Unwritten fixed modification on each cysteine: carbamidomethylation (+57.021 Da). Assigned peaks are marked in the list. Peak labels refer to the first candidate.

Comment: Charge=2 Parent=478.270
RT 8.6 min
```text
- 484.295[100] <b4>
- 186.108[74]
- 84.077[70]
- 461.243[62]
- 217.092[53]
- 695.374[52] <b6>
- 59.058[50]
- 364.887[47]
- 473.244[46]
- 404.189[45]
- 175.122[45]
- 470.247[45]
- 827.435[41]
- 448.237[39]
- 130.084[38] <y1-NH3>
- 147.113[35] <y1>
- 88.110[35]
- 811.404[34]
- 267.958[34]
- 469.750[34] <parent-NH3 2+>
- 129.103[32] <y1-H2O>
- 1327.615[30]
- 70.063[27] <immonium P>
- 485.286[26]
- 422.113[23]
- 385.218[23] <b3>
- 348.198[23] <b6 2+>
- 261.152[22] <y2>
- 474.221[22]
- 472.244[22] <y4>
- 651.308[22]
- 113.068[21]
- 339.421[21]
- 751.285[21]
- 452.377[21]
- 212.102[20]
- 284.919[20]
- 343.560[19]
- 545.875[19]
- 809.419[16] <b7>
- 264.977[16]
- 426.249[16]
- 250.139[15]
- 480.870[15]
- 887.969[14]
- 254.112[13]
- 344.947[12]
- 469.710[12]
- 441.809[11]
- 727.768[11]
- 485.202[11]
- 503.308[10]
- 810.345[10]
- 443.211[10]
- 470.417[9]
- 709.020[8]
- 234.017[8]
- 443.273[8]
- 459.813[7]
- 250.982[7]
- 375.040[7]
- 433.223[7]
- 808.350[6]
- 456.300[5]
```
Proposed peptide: RVEVPNNK
Conf.: 0.75
Measured neutral mass: 954.525 Da

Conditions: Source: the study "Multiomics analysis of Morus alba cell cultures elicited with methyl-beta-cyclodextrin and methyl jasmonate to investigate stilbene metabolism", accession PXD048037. The biological material was derived from Morus alba. Lyophilized cells washed, phenol protein extraction, methanol/ammonium acetate precipitation, trypsin digestion, C18 cleanup; Agilent 1290 UHPLC with AdvanceBio Peptide mapping column, 3-40% ACN gradient, 6550 iFunnel Q-TOF, Auto MS/MS top 20, label-free. Sample conditions: material: suspension culture cells; extract: total protein, phenol extraction, tryptic digest. Proteins were subjected to digestion with trypsin. Mass spectrometer 6550 iFunnel Q-TOF LC/MS, fragmentation CID.